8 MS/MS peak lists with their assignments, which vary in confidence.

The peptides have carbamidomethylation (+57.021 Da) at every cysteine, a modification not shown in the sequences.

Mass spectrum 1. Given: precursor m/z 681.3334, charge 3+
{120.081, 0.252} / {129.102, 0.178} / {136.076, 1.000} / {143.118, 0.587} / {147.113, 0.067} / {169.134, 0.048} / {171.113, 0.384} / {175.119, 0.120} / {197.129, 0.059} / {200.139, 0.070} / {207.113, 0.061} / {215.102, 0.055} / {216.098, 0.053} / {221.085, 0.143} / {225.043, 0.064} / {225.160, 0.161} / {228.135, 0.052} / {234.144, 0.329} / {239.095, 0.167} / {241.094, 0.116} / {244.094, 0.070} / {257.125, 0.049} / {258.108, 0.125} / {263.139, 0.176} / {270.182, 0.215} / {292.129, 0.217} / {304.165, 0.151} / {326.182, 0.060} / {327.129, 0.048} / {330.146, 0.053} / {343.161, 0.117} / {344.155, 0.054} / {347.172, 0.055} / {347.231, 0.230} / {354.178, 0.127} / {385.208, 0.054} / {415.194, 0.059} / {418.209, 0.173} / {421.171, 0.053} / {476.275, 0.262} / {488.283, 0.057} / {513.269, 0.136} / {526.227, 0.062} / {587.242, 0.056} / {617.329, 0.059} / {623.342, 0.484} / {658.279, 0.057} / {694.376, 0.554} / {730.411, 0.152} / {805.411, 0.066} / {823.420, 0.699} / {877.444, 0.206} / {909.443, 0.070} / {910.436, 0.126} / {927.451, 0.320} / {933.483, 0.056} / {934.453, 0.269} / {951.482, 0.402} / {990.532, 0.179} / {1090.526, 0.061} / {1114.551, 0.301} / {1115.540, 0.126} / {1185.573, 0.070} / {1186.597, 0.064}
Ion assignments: immonium F (120.081), y(1)-H2O+ (129.102), immonium Y (136.076), a(2)+ (143.118), y(1)+ (147.113), b(2)+ (171.113), internal VD (215.102), internal QS (216.098), y(2)+ (234.144), internal DQ (244.094), internal QQ (257.125), internal QE (258.108), b(3)+ (270.182), internal YQ (292.129), internal VDQ (343.161), internal QSQ (344.155), y(3)+ (347.231), b(4)+ (385.208), internal SQQA (415.194), internal YQE (421.171), y(4)+ (476.275), b(5)+ (513.269), y(5)+ (623.342), y(6)+ (694.376), y(7)-H2O+ (805.411), y(7)+ (823.420), b(9)-H2O+ (909.443), b(9)-NH3+ (910.436), b(9)+ (927.451), y(8)-H2O+ (933.483), y(8)-NH3+ (934.453), y(8)+ (951.482), b(10)+ (1090.526), y(9)+ (1114.551), y(10)+ (1185.573)
Putative IDs:
* GIVDQSQQAYQEAFEISK with an M+1 precursor, highly likely
Observed mass: 2040.978 Da (M+1 peak)

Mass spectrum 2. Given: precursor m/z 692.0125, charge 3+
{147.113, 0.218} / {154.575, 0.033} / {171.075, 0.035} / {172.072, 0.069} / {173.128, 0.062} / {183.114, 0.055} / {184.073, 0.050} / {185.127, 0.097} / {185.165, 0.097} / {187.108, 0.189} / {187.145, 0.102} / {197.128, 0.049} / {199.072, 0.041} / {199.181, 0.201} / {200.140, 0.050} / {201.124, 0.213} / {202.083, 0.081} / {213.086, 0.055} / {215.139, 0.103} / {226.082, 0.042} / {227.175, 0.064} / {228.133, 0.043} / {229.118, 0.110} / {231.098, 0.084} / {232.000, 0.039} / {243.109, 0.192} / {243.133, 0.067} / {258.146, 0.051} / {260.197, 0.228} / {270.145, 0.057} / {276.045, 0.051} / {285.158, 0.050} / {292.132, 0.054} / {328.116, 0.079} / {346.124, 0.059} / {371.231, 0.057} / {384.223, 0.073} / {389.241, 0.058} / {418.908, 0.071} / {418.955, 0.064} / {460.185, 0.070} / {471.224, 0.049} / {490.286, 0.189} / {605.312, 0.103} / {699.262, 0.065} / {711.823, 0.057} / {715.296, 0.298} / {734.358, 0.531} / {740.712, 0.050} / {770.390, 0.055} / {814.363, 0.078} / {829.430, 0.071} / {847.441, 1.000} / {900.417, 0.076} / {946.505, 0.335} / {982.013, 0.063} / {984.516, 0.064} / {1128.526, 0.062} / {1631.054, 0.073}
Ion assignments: y(1)+ (147.113), internal SN-H2O (184.073), internal VS (187.108), internal NL-CO (200.140), a(2)+ (201.124), internal SN (202.083), internal TE-H2O (213.086), internal IE-CO (215.139), internal NL (228.133), b(2)+ (229.118), internal TE (231.098), internal NQ (243.109), internal IE (243.133), y(2)+ (260.197), internal EDT-H2O (328.116), internal EDT (346.124), y(3)-H2O+ (371.231), y(3)+ (389.241), b(4)+ (471.224), y(4)+ (490.286), y(5)+ (605.312), b(6)+ (715.296), y(6)+ (734.358), b(7)+ (814.363), y(7)-H2O+ (829.430), y(7)+ (847.441), y(8)+ (946.505), b(10)+ (1128.526)
Putative IDs:
* VENQEN(+0.98)VSNLVIEDTELK, more likely than not
* VENQ(+0.98)ENVSNLVIEDTELK, less likely
* VEN(+0.98)QENVSNLVIEDTELK, less likely
Observed mass: 2073.016 Da

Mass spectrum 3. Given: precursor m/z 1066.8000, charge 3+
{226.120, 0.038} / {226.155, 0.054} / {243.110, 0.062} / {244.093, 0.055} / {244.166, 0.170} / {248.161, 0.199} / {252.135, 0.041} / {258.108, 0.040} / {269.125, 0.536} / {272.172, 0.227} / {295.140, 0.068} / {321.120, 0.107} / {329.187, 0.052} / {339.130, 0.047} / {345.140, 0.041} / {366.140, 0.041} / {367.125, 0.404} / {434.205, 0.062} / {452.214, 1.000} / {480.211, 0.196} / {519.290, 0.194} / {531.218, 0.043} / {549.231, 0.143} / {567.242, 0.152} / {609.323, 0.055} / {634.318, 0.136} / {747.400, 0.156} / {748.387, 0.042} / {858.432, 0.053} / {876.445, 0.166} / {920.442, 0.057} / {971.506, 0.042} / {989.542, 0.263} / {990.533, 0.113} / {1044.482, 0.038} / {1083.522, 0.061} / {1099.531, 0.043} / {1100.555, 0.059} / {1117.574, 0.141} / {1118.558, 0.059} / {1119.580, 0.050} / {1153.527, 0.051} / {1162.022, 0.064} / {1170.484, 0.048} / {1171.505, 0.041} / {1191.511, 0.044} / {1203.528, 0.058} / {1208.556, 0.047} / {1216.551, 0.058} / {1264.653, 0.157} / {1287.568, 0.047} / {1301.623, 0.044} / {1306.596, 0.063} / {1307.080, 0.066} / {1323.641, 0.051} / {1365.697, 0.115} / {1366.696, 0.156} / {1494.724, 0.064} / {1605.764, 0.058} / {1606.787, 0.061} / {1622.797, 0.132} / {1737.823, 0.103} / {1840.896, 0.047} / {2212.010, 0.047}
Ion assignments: y(2)+ (248.161), internal TDQ (345.140), y(4)+ (519.290), y(5)+ (634.318), y(6)+ (747.400), y(7)-H2O+ (858.432), y(7)+ (876.445), y(8)-H2O+ (971.506), y(8)+ (989.542), y(9)-NH3+ (1100.555), y(9)+ (1117.574), y(19)-NH3++ (1162.022), y(10)+ (1264.653), y(22)++ (1306.596), y(11)+ (1365.697), y(11)+ iso1 (1366.696), y(12)+ (1494.724), y(13)-NH3+ (1605.764), y(13)+ (1622.797), y(14)+ (1737.823), y(18)+ (2212.010)
Putative IDs:
* (+42.01)-QGMDLSANQDEETDQETFQLEIDRDTK, almost certain
Precursor error: -5.0 ppm
Observed mass: 3197.378 Da

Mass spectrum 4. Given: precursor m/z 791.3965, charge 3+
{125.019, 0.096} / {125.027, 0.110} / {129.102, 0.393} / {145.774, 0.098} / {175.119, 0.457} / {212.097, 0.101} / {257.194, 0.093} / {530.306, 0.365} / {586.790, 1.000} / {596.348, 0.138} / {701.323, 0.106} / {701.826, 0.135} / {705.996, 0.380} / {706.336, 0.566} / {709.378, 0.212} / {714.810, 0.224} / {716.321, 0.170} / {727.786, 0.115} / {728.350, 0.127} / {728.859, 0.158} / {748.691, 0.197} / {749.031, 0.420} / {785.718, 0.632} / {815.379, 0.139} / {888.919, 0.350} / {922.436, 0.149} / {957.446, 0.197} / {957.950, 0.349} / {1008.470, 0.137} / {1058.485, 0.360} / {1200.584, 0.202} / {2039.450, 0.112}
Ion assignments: b(2)++ (129.102), y(1)+ (175.119), b(2)+ (257.194), y(4)+ (530.306), y(10)++ (586.790), b(5)+ (596.348), y(13)++ (701.323), y(13)++ iso1 (701.826), y(19)+++ (705.996), y(19)+++ iso1 (706.336), y(20)+++ (748.691), y(20)+++ iso1 (749.031), precursor-NH3+++ (785.718), y(15)++ (815.379), y(16)++ (888.919), y(17)++ (957.446), y(17)++ iso1 (957.950), y(19)++ (1058.485), b(11)+ (1200.584)
Putative IDs:
* KKTTHFVEGGDAGNREDQINR, highly likely
Precursor error: +2.0 ppm
Observed mass: 2371.168 Da

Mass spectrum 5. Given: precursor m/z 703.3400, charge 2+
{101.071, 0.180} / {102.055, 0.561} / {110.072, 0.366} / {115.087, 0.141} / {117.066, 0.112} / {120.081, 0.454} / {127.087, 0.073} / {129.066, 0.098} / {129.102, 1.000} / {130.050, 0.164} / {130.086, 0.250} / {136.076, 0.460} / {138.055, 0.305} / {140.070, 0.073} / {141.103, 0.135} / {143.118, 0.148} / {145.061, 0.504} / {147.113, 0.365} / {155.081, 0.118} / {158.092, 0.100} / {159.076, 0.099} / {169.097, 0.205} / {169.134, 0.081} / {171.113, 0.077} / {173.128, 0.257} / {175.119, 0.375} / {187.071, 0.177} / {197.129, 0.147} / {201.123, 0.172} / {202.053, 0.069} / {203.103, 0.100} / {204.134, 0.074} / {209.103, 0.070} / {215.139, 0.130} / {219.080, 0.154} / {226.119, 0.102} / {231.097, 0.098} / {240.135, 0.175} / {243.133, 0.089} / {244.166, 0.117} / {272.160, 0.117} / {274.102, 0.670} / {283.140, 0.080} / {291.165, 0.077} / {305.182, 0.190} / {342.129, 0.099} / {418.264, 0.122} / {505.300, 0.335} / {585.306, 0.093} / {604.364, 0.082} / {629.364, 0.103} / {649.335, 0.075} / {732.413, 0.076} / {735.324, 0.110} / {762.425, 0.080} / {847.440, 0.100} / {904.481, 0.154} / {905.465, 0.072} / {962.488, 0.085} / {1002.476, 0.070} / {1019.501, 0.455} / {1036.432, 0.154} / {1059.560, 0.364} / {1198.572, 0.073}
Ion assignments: immonium Q (101.071), immonium E (102.055), a(2)+ (117.066), y(1)-H2O+ (129.102), y(1)-NH3+ (130.086), b(2)+ (145.061), y(1)+ (147.113), internal LGT (272.160), b(3)+ (274.102), y(3)+ (305.182), y(4)+ (418.264), y(5)+ (505.300), y(6)+ (604.364), y(7)+ (732.413), y(8)+ (847.440), y(9)+ (904.481), y(10)-NH3+ (1002.476), y(10)+ (1019.501)
Putative IDs:
* SGELN(+0.98)GDQVSLGTK, highly likely
Precursor error: -5.5 ppm
Observed mass: 1404.665 Da

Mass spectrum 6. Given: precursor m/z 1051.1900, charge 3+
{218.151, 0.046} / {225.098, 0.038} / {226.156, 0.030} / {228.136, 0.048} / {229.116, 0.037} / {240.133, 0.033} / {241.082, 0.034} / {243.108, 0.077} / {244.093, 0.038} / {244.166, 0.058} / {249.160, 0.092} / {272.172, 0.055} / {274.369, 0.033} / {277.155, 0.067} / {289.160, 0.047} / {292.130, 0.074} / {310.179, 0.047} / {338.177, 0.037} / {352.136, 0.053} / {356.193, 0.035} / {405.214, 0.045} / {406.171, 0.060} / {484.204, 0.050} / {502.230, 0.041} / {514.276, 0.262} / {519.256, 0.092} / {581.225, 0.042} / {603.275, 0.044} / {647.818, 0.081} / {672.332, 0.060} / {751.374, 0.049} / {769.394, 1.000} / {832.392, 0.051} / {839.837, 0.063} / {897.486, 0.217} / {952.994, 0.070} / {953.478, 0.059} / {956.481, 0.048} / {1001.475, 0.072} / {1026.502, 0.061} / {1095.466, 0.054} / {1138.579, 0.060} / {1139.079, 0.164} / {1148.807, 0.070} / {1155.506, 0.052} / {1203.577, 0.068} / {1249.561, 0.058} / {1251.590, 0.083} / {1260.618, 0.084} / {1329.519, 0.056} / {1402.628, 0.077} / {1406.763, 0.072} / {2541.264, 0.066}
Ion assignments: internal KP (226.156), internal NI (228.136), internal LD (229.116), internal QN (243.108), internal QD (244.093), a(2)+ (249.160), b(2)+ (277.155), y(3)+ (289.160), internal YQ (292.130), internal QNI (356.193), b(3)+ (405.214), internal YQN (406.171), b(4)-NH3+ (502.230), y(5)+ (514.276), b(4)+ (519.256), y(7)+ (672.332), y(8)-H2O+ (751.374), y(8)+ (769.394), y(9)+ (897.486), y(19)++ (952.994), b(9)-H2O+ (1001.475), y(23)++ (1139.079), y(25)-H2O++ (1251.590), y(25)++ (1260.618)
Putative IDs:
* IYQNIQDGSLDLNAAESGVQ(+0.98)HKPSAPQGGR, about even
* IYQNIQDGSLDLN(+0.98)AAESGVQHKPSAPQGGR, less likely
* IYQNIQDGSLDLNAAESGVQHKPSAPQGGR with an M+1 precursor, less likely
Observed mass: 3150.548 Da

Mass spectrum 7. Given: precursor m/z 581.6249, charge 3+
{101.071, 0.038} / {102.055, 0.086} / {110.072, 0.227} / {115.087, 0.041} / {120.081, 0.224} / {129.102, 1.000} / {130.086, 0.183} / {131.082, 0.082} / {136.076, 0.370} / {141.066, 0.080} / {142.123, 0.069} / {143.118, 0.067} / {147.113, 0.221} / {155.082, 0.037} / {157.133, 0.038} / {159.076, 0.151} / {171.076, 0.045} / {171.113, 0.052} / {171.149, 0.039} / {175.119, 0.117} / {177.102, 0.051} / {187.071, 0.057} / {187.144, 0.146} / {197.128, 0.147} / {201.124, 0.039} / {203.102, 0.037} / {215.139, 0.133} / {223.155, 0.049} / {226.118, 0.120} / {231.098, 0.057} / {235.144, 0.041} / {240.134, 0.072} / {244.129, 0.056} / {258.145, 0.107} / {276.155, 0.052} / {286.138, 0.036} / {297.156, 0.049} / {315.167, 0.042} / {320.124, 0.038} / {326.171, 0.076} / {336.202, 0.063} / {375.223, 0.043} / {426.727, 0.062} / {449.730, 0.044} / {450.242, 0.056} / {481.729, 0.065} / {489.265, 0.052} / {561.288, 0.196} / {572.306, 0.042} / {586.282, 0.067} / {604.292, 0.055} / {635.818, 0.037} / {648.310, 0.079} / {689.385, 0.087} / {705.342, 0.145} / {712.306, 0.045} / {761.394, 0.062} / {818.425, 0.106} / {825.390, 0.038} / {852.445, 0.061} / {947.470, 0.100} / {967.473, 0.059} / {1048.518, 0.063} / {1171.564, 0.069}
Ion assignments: immonium E (102.055), immonium F (120.081), y(1)-H2O+ (129.102), y(1)-NH3+ (130.086), immonium Y (136.076), y(1)+ (147.113), a(2)+ (159.076), b(2)+ (187.071), y(2)-H2O+ (258.145), y(2)+ (276.155), internal GEV (286.138), b(3)-H2O+ (297.156), b(3)+ (315.167), internal GFD (320.124), y(3)+ (375.223), y(7)++ (426.727), y(5)+ (561.288), b(6)+ (572.306), y(10)++ (586.282), y(11)++ (635.818), y(6)+ (689.385), y(7)+ (852.445), y(8)+ (967.473), y(10)+ (1171.564)
Putative IDs:
* ADKSAVGFDYKGEVEK, almost certain
Precursor error: +0.3 ppm
Observed mass: 1741.853 Da

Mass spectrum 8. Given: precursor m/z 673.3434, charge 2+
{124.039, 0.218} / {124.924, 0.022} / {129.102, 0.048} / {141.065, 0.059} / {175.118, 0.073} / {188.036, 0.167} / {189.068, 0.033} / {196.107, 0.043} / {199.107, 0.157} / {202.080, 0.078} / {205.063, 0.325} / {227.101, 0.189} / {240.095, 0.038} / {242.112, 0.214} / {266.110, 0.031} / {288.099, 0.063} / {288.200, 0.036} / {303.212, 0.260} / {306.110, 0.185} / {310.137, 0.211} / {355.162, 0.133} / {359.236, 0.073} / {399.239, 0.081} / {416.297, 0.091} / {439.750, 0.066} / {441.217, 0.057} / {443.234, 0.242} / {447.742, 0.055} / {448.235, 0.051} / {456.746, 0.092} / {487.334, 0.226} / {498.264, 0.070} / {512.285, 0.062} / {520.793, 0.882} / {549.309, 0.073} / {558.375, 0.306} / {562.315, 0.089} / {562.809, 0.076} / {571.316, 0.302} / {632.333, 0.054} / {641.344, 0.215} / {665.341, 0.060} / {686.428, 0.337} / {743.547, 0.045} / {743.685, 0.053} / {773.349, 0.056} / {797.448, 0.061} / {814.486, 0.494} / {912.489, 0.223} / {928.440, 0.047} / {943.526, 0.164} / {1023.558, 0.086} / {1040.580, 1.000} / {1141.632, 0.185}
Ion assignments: y(1)-H2O+ (129.102), b(2)-CH4SO+ (141.065), internal TP (199.107), b(2)+ (205.063), internal PE (227.101), b(3)-CH4SO+ (242.112), b(3)-H2O+ (288.099), y(2)+ (303.212), b(3)+ (306.110), internal PEQ (355.162), y(3)+ (416.297), y(4)+ (487.334), y(9)-NH3++ (512.285), y(9)++ (520.793), y(5)+ (558.375), y(10)-H2O++ (562.315), y(10)-NH3++ (562.809), y(10)++ (571.316), precursor-CH4SO++ (641.344), y(6)+ (686.428), y(7)+ (814.486), y(8)+ (943.526), y(9)-NH3+ (1023.558), y(9)+ (1040.580), y(10)+ (1141.632)
Putative IDs:
* GM(+15.99)TPEQQAAIRK, almost certain
Precursor error: -7.2 ppm
Observed mass: 1344.672 Da

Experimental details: The sample was prepared from Homo sapiens. Digest: trypsin. Fragmentation mode: HCD.